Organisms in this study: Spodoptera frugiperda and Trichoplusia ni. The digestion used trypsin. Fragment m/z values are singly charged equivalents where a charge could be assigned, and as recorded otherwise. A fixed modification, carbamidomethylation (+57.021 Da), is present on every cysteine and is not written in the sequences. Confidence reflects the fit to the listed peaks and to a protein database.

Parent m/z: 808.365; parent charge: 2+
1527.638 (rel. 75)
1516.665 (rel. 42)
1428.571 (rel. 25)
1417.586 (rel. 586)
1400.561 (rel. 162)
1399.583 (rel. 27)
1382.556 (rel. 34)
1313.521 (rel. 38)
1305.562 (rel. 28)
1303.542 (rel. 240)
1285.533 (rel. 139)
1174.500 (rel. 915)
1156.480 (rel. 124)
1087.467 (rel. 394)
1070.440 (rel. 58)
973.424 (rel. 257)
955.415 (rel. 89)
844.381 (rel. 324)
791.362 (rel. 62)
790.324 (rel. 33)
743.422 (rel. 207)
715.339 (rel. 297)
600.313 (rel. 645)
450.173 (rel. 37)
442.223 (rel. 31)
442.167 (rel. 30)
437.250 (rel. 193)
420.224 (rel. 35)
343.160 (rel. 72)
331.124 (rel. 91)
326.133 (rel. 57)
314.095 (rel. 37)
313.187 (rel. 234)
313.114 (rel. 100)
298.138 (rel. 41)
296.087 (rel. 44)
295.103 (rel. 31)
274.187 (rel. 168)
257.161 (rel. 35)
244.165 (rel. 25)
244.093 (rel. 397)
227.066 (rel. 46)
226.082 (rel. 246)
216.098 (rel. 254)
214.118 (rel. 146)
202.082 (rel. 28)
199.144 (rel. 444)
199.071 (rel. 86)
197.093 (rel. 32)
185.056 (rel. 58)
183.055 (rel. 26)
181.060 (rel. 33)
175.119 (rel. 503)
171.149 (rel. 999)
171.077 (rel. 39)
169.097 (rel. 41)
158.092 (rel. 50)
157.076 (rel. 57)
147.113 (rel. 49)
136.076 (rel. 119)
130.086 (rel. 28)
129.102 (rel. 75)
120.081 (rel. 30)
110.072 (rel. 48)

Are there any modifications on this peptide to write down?
No modifications to list.

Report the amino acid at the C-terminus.
That is arginine (R).

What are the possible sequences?
VVNESNEEDYYVR (confidence 0.99)

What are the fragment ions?
* 136.08 = immonium Y
* 158.09 = y1-NH3
* 171.15 = a2
* 175.12 = y1
* 199.14 = b2
* 202.08 = int. SN
* 214.12 = int. VN
* 216.10 = int. NE-CO
* 226.08 = int. NE-H2O
* 244.09 = int. NE
* 257.16 = y2-NH3
* 274.19 = y2
* 313.11 = int. NES-H2O
* 313.19 = b3
* 331.12 = int. NES
* 343.16 = int. VNE
* 420.22 = y3-NH3
* 437.25 = y3
* 600.31 = y4
* 715.34 = y5
* 844.38 = y6
* 955.42 = y7-H2O
* 973.42 = y7
* 1070.44 = y8-NH3
* 1087.47 = y8
* 1156.48 = y9-H2O
* 1174.50 = y9
* 1285.53 = y10-H2O
* 1303.54 = y10
* 1399.58 = y11-H2O
* 1400.56 = y11-NH3
* 1417.59 = y11
* 1516.67 = y12

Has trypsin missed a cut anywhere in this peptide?
None.